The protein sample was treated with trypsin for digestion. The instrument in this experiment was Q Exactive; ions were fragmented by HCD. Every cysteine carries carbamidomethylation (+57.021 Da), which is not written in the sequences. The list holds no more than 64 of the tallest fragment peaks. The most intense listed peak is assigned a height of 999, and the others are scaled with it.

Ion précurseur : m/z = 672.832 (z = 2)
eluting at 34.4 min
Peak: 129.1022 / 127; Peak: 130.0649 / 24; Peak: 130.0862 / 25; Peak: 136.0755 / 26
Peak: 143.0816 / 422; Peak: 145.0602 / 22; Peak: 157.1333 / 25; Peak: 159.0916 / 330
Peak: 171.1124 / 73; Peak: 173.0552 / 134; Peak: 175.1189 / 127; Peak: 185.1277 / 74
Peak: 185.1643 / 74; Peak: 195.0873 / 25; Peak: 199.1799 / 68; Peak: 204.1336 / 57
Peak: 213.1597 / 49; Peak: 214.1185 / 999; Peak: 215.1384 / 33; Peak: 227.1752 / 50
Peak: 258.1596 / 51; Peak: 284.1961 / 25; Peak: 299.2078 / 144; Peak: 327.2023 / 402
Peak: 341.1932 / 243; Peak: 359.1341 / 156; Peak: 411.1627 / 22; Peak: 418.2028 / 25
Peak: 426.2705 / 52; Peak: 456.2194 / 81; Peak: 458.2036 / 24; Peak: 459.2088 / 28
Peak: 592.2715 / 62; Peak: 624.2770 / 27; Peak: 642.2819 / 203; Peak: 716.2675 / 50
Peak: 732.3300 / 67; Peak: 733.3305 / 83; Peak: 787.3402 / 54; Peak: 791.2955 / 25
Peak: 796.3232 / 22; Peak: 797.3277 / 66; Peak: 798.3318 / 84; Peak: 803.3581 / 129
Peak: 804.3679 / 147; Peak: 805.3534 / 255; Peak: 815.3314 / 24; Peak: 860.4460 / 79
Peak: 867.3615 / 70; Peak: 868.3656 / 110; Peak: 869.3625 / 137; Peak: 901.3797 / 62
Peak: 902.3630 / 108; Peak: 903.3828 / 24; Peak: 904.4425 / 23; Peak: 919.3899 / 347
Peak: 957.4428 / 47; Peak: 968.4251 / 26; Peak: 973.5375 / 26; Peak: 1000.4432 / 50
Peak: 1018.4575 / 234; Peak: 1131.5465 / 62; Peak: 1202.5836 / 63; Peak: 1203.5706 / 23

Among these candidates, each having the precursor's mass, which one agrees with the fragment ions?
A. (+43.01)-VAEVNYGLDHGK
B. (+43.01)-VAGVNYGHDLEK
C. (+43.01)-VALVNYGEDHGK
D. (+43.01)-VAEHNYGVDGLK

Answer: C

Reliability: 90%
Interpreted peaks:
y2: 204.1336
y3: 341.1932
y4: 456.2194
y6: 642.2819
y7: 805.3534
y8: 919.3899
y9: 1018.4575
y10: 1131.5465
y11: 1202.5836
b1: 143.0816
b2: 214.1185
b3: 327.2023
b4: 426.2705
y1-H2O: 129.1022
y1-NH3: 130.0862
y6-H2O: 624.2770
y7-H2O: 787.3402
y8-H2O: 901.3797
y8-NH3: 902.3630
y9-H2O: 1000.4432
a3: 299.2078
internal AL-CO: 157.1333
internal AL: 185.1277
internal LV-CO: 185.1643
internal HG: 195.0873
internal LV: 213.1597
internal ALV: 284.1961
imm Y: 136.0755